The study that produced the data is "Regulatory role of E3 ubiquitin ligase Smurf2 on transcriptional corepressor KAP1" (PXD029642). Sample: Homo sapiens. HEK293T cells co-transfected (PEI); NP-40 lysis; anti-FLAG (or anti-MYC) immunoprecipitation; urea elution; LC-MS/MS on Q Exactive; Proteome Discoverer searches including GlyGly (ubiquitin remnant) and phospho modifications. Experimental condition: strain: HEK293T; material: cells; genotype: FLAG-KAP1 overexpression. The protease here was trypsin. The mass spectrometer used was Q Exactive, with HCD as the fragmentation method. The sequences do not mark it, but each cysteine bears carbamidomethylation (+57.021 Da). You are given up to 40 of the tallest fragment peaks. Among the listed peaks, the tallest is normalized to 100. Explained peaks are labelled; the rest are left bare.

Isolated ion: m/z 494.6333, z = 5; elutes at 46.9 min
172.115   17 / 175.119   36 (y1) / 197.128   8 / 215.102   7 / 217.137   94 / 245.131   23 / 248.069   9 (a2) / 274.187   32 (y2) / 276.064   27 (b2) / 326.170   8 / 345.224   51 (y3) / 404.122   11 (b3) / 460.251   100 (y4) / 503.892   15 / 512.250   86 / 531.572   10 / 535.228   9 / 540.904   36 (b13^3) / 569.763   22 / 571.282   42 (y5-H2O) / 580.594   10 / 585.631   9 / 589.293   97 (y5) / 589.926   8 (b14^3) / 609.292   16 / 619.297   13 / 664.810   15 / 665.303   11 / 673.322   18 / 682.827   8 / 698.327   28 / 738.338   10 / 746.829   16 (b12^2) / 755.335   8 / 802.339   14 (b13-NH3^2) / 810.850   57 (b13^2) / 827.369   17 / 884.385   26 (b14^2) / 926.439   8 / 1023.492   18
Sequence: DCQLNAHKD[-18.0106]HQYQFLEDAVR
ID confidence: 75%
Precursor neutral mass: 2468.130 Da